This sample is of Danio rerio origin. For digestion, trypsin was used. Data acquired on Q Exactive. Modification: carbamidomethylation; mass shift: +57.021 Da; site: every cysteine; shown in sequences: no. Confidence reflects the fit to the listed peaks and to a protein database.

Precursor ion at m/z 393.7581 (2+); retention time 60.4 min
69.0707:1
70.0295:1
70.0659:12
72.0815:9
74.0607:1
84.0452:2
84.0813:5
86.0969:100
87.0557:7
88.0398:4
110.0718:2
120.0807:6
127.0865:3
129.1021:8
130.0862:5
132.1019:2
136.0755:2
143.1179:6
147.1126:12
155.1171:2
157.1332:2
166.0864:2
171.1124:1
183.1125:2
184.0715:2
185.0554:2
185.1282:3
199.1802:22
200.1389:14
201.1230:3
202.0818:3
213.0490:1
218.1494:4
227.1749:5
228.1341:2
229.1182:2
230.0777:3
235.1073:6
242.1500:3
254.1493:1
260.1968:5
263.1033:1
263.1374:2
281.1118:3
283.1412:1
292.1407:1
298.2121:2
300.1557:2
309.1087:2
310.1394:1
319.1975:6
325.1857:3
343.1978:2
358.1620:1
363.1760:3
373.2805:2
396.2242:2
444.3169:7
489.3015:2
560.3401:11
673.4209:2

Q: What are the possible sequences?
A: LLAGLTAK 98%

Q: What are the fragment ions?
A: [(86.0969, "imm. L/I"), (199.1802, "a2"), (200.1389, "y2-H2O"), (147.1126, "y1"), (560.3401, "y6"), (129.1021, "y1-H2O"), (319.1975, "y3"), (143.1179, "internal GL-CO"), (227.1749, "b2"), (130.0862, "y1-NH3"), (84.0813, "imm. K-NH3"), (218.1494, "y2"), (185.1282, "internal LA"), (201.1230, "y2-NH3"), (242.1500, "internal LAG"), (489.3015, "y5"), (343.1978, "internal AGLT"), (673.4209, "y7"), (298.2121, "b3"), (157.1332, "internal LA-CO"), (74.0607, "imm. T"), (171.1124, "internal GL")]

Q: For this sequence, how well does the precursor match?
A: The calculated m/z equals 393.7578; accordingly, the error equals +0.7 ppm.

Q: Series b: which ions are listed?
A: b2 and b3.